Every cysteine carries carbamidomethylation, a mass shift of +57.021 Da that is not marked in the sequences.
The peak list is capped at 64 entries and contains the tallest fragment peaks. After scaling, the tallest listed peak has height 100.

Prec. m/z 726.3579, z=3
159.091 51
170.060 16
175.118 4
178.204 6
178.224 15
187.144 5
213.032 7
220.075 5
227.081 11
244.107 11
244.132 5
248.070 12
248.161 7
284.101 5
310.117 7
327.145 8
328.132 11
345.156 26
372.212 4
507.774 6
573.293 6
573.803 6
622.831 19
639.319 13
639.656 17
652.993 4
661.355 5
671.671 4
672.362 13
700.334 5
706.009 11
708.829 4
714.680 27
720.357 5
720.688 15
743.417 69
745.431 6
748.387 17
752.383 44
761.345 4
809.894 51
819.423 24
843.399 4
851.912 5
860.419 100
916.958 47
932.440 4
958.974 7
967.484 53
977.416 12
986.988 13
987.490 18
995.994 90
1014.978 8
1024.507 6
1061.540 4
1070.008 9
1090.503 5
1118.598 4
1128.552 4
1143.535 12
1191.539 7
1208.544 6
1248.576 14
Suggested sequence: WGTLTDCVVMRDPQTK[GG]R [very high]
Modified residues: a diglycine remnant of ubiquitin on K16
Calculated monoisotopic mass: 2176.0517 Da
Error: +0.1 ppm
Cleavages seen: 12 of 16
Protein: Heterogeneous nuclear ribonucleoprotein A3 (HNRNPA3, P51991)
Protein positions: 58-74
Taxon: Homo sapiens
Precursor neutral mass: 2176.052 Da
Order taken from the database: R11-D12, P13-K16
Annotation:
- imm W, 159.091
- y1, 175.118
- b2, 244.107
- b3-H2O, 327.145
- b3, 345.156
- y5^2, 372.212
- y7^2, 507.774
- y8^2, 573.293
- y9^2, 622.831
- y10^2, 672.362
- b12-H2O^2, 708.829
- parent-H2O^3, 720.357
- parent-NH3^3, 720.688
- y5, 743.417
- y11^2, 752.383
- y12^2, 809.894
- y13-NH3^2, 851.912
- y13^2, 860.419
- y14^2, 916.958
- y15-NH3^2, 958.974
- y15^2, 967.484
- y16-H2O^2, 986.988
- y16-NH3^2, 987.490
- y16^2, 995.994
- y8-NH3, 1128.552

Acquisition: Species sampled: Homo sapiens. The sample: strain: HEK293T; material: cells; genotype: mysterin RING finger mutant (H4014N) overexpression; extract: K-ε-GG ubiquitin remnant peptide enrichment. Enzyme: trypsin. Spectra from Orbitrap Fusion Lumos, fragmentation method HCD.